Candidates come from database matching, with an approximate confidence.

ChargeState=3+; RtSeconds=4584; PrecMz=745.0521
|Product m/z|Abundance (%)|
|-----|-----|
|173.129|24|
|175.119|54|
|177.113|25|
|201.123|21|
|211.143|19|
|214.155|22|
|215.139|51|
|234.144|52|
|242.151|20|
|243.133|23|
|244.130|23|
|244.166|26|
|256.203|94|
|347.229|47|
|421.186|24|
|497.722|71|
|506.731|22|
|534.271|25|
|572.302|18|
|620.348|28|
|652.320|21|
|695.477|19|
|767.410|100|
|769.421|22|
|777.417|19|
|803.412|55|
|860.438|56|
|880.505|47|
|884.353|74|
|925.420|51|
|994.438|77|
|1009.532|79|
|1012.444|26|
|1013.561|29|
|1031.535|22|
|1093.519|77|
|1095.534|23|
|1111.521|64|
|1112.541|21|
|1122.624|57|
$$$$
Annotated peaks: 234.14 y2, 347.23 y3, 620.35 y5, 767.41 y6, 880.51 y7, 1009.53 y8, 1122.62 y9, 652.32 b5, 925.42 b8, 1012.44 b9, 506.73 b9++, 1111.52 b10, 994.44 b9-H2O, 497.72 b9-H2O++, 1093.52 b10-H2O, 256.20 a2, 173.13 LS-CO internal, 201.12 LS internal, 215.14 LE-CO internal, 243.13 LE internal, 534.27 LFC(cam)I internal
Likeliest peptide: (cam)-ILAC(cam)HGTDSVLELFC(cam)ILSK (35%); or ILAC(cam)H(cam)GTDSVLELFC(cam)ILSK (20%); or ILAC(cam)HGTD(cam)SVLELFC(cam)ILSK (10%)
Localization is not certain.

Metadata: The sample comes from Homo sapiens. Sample conditions: strain: HEK293T; material: cells; treatment: paclitaxel (mitotic arrest); time: mitosis; medium: DMEM with 10% fetal bovine serum; extract: anti-FLAG immunoprecipitation, in-gel digest. The sample was digested using trypsin. MS instrument: Q Exactive HF | fragmentation: HCD.